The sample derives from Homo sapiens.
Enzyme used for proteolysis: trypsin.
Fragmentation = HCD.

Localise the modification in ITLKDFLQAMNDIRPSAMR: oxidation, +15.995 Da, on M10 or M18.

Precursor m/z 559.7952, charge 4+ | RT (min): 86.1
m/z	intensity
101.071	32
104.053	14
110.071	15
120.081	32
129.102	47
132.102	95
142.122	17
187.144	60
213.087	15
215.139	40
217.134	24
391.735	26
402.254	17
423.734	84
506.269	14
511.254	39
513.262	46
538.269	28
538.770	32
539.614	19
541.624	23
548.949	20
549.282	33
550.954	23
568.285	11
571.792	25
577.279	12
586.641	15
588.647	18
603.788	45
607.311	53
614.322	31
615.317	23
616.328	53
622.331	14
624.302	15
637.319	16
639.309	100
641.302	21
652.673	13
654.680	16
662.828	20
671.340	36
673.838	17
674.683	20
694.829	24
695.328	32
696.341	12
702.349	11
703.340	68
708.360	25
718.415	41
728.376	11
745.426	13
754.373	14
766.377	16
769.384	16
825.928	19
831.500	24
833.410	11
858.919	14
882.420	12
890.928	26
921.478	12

Modified at M18: ITLKDFLQAMNDIRPSAM[Oxidation]R. The assignment to M18 agrees with y7^2 at 423.734, y9^2 at 538.269 and y5 at 577.279, while the assignment to M10 does not.

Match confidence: 99%
Fragment assignments:
  577.279 y5
  423.734 y7^2
  538.269 y9^2
  603.788 y10^2
  639.309 y11^2
  703.340 y12^2
  833.410 y14^2
  890.928 y15^2
  674.683 y17^3
  708.360 y18^3
  215.139 b2
  718.415 b6
  831.500 b7
  391.735 y7-CH4SO^2
  506.269 y9-CH4SO^2
  571.792 y10-CH4SO^2
  607.311 y11-CH4SO^2
  671.340 y12-CH4SO^2
  694.829 y12-NH3^2
  882.420 y15-NH3^2
  187.144 a2
  101.071 immonium Q
  104.053 immonium M
  120.081 immonium F
  538.770 y9^2 13C
  695.328 y12-NH3^2 13C